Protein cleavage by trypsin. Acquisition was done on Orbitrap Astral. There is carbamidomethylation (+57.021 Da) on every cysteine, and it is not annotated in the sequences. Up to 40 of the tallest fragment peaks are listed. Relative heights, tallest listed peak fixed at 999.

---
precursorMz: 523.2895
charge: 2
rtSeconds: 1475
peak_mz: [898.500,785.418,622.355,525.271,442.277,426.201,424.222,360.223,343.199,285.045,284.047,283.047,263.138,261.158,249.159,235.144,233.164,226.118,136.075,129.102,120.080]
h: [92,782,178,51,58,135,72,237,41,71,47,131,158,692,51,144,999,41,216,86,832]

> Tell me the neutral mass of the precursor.
The calculation (m/z − 1.00728) × 2 returns 1044.564 Da.

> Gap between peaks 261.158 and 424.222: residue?
Between the peaks lies a gap of 163.064, matching tyrosine (Y), for which the residue mass is 163.063.

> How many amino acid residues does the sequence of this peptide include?
Peptide length = 8 residues.

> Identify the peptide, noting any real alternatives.
1. FLYVYVNK	very high, 98%

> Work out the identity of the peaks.
imm(F): 120.08
y1-H2O: 129.10
imm(Y): 136.08
a2: 233.16
internal YV-CO: 235.14
b2: 261.16
internal YV: 263.14
y3-NH3: 343.20
y3: 360.22
b3: 424.22
internal YVY: 426.20
internal YVYV: 525.27
y5: 622.36
b6: 785.42
y7: 898.50

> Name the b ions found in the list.
b2, b3 and b6.

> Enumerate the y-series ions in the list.
y3, y5 and y7.